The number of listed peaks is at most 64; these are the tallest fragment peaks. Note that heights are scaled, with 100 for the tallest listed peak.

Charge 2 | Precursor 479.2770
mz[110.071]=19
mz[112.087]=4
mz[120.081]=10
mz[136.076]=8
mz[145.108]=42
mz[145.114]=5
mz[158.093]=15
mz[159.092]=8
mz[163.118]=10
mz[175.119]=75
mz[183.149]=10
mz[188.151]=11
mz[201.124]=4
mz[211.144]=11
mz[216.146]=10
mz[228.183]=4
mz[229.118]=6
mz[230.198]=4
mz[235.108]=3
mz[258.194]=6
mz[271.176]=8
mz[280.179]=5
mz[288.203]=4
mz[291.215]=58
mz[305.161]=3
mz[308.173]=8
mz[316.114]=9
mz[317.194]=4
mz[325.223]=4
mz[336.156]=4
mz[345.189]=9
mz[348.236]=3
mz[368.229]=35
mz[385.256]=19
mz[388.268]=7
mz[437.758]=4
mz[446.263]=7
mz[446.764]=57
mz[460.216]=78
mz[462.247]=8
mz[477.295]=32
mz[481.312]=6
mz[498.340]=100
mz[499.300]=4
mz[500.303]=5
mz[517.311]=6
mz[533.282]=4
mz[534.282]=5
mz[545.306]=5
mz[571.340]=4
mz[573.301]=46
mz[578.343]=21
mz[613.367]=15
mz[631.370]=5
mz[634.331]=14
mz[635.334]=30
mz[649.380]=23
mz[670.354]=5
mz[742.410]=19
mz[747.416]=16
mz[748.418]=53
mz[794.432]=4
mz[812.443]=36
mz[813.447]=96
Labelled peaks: {"y1 +R": 175.119, "y2 +L": 288.203, "y3 +P": 385.256, "y4 +L": 498.340, "y5 +D": 613.367, "y6 +E": 742.410, "b1 +[+144.1021]-A": 216.146, "b2 +E": 345.189, "b3 +D": 460.216, "b4 +L": 573.301, "b5 +P": 670.354, "y1-NH3": 158.093, "y2-NH3": 271.176, "y3-NH3": 368.229, "y4-NH3": 481.312, "a1": 188.151, "a2": 317.194, "a4": 545.306, "Imm-R-NH3": 112.087, "tag ion": 145.108}
Top candidate: [+144.1021]-AEDLPLR (0.99)
Modifications: an iTRAQ 4-plex tag on the N-terminus | Molecular formula: C39[13C]3H72N11[15N]O13 | Calculated monoisotopic mass: 956.5413 Da | Precursor error: -1.9 ppm | Intensity explained: 44% | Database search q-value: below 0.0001 | Organism: Mus musculus | Measured neutral mass: 956.539 Da | Residues the ladder does not order: none

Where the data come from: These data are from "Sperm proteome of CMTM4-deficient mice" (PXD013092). The biological material was derived from Mus musculus. Enzymatic digestion was performed using trypsin. These spectra were measured on Q Exactive.